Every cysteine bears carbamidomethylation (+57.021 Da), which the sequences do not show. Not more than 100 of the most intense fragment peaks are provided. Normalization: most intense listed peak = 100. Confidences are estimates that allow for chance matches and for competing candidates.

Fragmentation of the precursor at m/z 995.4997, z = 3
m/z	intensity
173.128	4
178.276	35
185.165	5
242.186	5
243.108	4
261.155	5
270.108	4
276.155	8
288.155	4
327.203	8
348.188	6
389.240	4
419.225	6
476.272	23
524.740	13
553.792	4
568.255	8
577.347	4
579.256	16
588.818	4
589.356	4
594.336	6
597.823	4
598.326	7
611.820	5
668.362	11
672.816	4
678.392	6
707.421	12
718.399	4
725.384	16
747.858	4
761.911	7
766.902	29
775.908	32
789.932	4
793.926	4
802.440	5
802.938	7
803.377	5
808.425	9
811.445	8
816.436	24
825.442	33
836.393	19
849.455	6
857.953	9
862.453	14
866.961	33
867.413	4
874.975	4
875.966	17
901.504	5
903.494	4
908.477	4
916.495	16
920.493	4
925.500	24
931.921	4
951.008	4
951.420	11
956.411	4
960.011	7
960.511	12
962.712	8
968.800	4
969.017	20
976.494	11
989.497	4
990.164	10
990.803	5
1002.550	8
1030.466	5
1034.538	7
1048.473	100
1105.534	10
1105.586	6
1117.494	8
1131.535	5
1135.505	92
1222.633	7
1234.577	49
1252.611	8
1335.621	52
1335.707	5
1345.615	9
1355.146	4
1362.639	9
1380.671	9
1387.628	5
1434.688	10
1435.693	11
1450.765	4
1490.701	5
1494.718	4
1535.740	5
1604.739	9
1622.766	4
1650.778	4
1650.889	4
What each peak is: 261.155 -> y3 +GGK; 348.188 -> y4 +S; 419.225 -> y5 +A; 579.256 -> y6 +C; 836.393 -> y9 +GSL; 951.420 -> y10 +D; 1048.473 -> y11 +P; 524.740 -> y11++; 1135.505 -> y12 +S; 568.255 -> y12++; 1234.577 -> y13 +V; 1335.621 -> y14 +T; 1434.688 -> y15 +V; 1535.740 -> y16 +T; 242.186 -> b2 +LK; 594.336 -> b5 +TNH; 707.421 -> b6 +I; 901.504 -> b8 +GH; 1002.550 -> b9 +T; 1222.633 -> b11 +GY; 611.820 -> b11++; 1335.707 -> b12 +L; 668.362 -> b12++; 725.384 -> b13++ +N; 775.908 -> b14++ +T; 825.442 -> b15++ +V; 875.966 -> b16++ +T; 925.500 -> b17++ +V; 969.017 -> b18++ +S; 1030.466 -> y11-H2O; 1117.494 -> y12-H2O; 766.902 -> b14-H2O++; 816.436 -> b15-H2O++; 866.961 -> b16-H2O++; 916.495 -> b17-H2O++; 960.011 -> b18-H2O++; 960.511 -> b18-NH3++; 989.497 -> p-H2O+++; 270.108 -> internal PDG; 288.155 -> internal TVS; 1435.693 -> y15 isotope
Rank 1: LKTNHIGHTGYLNTVTVSPDGSLCASGGK 99%
Modified residues: only the fixed ones; Precursor mass error: -1.6 ppm; Share of listed intensity explained: 66%; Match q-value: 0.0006; Order not shown by the fragments: L1-K2, T3-H5, G7-H8, G10-Y11, G21-L23, G27-K29

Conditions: The protein sample was treated with trypsin for digestion. The mass spectrometer was Orbitrap Fusion Lumos.